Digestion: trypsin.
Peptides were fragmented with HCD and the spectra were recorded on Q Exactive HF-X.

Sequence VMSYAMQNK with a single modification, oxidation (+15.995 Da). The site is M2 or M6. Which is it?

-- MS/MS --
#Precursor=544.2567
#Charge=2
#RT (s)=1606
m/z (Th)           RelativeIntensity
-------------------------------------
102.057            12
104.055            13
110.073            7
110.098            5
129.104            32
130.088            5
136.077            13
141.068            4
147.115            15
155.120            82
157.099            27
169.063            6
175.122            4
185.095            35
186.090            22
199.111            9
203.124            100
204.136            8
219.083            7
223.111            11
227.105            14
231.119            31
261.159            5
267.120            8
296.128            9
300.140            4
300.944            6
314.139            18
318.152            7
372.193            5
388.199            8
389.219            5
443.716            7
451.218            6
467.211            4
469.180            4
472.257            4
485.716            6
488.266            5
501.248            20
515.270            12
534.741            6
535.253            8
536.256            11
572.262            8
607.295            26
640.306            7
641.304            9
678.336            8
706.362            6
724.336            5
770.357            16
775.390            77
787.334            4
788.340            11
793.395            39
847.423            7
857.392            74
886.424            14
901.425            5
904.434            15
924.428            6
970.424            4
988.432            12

The modification lies on M6, hence VMSYAM(+15.99)QNK. It is M6, and not M2, that fits b2 at 231.119, y5 at 607.295 and y7 at 857.392.

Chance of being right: 99%
Explained peaks:
immonium M 104.055
y1-H2O 129.104
y1-NH3 130.088
immonium Y 136.077
y1 147.115
a2 203.124
b2 231.119
y2 261.159
b3-H2O 300.140
b3 318.152
y3-NH3 372.193
y3 389.219
int SYAM(+15.99) 469.180
y4-CH4SO 472.257
y8-H2O^2 485.716
parent-H2O^2 535.253
y4 536.256
y5 607.295
y6-CH4SO 706.362
y6 770.357
y7-CH4SO 793.395
y7 857.392
y8-H2O 970.424
y8 988.432